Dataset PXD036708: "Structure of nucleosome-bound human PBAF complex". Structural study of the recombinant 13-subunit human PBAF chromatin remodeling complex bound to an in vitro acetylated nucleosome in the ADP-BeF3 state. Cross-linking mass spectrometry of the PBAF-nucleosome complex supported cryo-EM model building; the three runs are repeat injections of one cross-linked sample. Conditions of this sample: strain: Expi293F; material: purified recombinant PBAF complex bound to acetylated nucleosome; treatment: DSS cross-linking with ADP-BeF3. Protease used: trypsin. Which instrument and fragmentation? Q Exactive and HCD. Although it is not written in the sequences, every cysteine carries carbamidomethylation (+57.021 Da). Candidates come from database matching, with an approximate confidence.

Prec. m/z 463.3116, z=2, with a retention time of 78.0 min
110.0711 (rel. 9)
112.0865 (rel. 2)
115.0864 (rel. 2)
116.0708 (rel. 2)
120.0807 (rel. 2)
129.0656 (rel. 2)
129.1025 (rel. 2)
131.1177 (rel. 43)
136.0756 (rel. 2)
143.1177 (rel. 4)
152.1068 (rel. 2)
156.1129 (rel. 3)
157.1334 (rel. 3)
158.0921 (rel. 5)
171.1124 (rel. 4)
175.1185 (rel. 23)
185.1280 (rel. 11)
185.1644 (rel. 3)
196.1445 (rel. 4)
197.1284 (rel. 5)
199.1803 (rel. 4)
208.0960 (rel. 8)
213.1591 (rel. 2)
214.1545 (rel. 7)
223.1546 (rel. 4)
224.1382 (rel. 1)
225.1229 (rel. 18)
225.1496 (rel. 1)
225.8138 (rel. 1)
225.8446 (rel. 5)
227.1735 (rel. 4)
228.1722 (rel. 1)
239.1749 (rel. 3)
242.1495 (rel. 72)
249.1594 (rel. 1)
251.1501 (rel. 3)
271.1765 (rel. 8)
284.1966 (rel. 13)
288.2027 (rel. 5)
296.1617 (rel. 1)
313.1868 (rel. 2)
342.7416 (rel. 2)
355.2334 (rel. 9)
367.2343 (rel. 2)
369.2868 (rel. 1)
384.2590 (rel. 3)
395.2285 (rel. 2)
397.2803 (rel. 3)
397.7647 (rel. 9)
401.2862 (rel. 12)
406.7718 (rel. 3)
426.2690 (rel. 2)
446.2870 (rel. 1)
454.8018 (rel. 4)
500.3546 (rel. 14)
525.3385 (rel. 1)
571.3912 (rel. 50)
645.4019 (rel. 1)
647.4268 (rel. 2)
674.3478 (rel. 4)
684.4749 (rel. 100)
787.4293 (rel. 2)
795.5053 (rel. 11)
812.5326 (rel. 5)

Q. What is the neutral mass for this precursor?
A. Neutral mass = 2 × (m/z − 1.00728) = 924.609 Da.

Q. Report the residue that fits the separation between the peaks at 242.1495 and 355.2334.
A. The gap is 113.0839, which matches leucine or isoleucine (L/I), residue mass 113.0841.

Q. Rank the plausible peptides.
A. LQIAVILR
P(correct): 0.99

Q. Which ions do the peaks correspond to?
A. immonium R-NH3 (112.0865), int. AV-CO (143.1177), int. IA-CO (157.1334), y1-NH3 (158.0921), int. AV (171.1124), y1 (175.1185), int. IA (185.1280), int. VI-CO (185.1644), int. IL-CO (199.1803), int. VI (213.1591), a2 (214.1545), b2-H2O (224.1382), b2-NH3 (225.1229), int. IL (227.1735), b2 (242.1495), y2-NH3 (271.1765), int. IAV (284.1966), y2 (288.2027), int. QIA (313.1868), y6^2 (342.7416), b3 (355.2334), y3-NH3 (384.2590), int. IAVI (397.2803), y3 (401.2862), y7^2 (406.7718), b4 (426.2690), prec-NH3^2 (454.8018), y4 (500.3546), b5 (525.3385), y5 (571.3912), y6 (684.4749), y7-NH3 (795.5053), y7 (812.5326)

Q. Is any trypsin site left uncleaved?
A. Missed sites: 0.